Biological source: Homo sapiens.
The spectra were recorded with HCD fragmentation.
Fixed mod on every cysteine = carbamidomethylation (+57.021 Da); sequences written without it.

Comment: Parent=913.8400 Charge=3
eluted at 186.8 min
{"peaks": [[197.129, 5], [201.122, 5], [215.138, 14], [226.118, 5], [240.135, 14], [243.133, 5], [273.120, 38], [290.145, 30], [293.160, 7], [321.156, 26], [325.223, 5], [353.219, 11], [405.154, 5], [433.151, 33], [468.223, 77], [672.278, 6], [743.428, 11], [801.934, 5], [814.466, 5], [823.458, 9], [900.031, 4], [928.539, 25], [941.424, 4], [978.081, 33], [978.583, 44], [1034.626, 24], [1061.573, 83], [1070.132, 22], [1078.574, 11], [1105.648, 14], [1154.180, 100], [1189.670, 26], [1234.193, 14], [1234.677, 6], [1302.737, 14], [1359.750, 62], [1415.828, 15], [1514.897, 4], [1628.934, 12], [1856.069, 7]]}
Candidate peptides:
1. SGQCPAAIVGGINVLLKPNTSVQFLR [0.99]
Elemental formula: C121H203N35O35S; Explained intensity: 65%; Bonds covered: 14 of 25; From protein: Fatty acid synthase (FASN, P49327); Species: Homo sapiens; Observed mass: 2738.498 Da
Assigned peaks:
240.135 int PAA
273.120 b3
353.219 int PAAI
405.154 a4
433.151 b4
672.278 b7
900.031 y16 2+
928.539 y17 2+
978.081 y18 2+
978.583 y18 2+ 13C
1034.626 y19 2+
1061.573 y9
1070.132 y20 2+
1105.648 y21 2+
1154.180 y22 2+
1189.670 y10
1234.193 y23 2+
1302.737 y11
1415.828 y12
1514.897 y13
1628.934 y14
1856.069 y17